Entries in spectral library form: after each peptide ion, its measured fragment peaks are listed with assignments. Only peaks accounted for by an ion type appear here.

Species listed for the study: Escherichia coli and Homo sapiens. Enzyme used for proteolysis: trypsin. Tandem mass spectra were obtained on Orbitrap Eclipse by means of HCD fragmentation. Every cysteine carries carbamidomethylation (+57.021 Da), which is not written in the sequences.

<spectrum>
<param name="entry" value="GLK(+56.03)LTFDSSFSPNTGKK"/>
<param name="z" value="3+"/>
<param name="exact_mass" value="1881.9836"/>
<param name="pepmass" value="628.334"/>
<mz>120.0807 129.1022 143.1178 147.1127 171.1127 355.2341 644.3726 708.3439 731.4044 764.8882 878.4720 965.5046 1052.5350 1167.5616</mz>
<abundance>999 417 510 208 208 535 565 310 448 258 258 208 214 261</abundance>
<assignment>"imm. F" "y1-H2O" "a2" "y1" "b2" "b3" "y6" "y13^2" "y7" "y14^2" "y8" "y9" "y10" "y11"</assignment>
</spectrum>
Estimated confidence: strong